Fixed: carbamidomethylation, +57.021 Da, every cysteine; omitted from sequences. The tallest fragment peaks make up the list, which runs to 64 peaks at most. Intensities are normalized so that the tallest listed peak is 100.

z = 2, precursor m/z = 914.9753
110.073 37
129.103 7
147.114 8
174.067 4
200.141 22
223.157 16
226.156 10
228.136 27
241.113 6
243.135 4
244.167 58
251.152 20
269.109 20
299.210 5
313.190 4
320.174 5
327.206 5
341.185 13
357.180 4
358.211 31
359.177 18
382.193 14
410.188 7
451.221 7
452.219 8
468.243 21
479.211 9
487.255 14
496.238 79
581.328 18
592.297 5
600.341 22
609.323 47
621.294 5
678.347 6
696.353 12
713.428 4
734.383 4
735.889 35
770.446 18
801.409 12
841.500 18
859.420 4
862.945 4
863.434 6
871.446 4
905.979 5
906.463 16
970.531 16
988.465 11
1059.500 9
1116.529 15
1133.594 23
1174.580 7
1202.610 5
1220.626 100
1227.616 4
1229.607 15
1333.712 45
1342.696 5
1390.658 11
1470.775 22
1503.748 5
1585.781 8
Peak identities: 110.073 [immonium H] | 129.103 [y1-H2O] | 147.114 [y1] | 200.141 [a2] | 223.157 [internal-HI-CO] | 226.156 [y2-H2O] | 228.136 [b2] | 241.113 [internal-MH-CO] | 243.135 [internal-LE] | 244.167 [y2] | 251.152 [internal-HI] | 269.109 [internal-MH] | 341.185 [y3-NH3] | 357.180 [internal-LEN] | 358.211 [y3] | 359.177 [b3] | 382.193 [internal-LMH] | 468.243 [a4] | 479.211 [b4-NH3] | 487.255 [y4] | 496.238 [b4] | 581.328 [a5] | 592.297 [b5-NH3] | 600.341 [y5] | 609.323 [b5] | 678.347 [b6-H2O] | 696.353 [b6] | 713.428 [y6] | 735.889 [y13++] | 770.446 [y7] | 801.409 [y14++] | 859.420 [b7] | 906.463 [precursor-NH3++] | 970.531 [y9] | 988.465 [b8] | 1059.500 [b9] | 1116.529 [b10] | 1133.594 [y10] | 1202.610 [y11-H2O] | 1220.626 [y11] | 1229.607 [b11] | 1333.712 [y12] | 1342.696 [b12] | 1470.775 [y13] | 1585.781 [b14]
Potential peptides: {"NLMHISYEAGILENPK": 0.99}
PTMs: none
Elemental formula: C81H129N21O25S
Calculated mass: 1827.9189 Da
Matched intensity: 88%
Bond coverage: 14 of 15
Neutral mass: 1827.936 Da
Residues whose order the peaks leave open: N1-L2

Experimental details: Taxonomy: Homo sapiens. Fragmentation technique: HCD.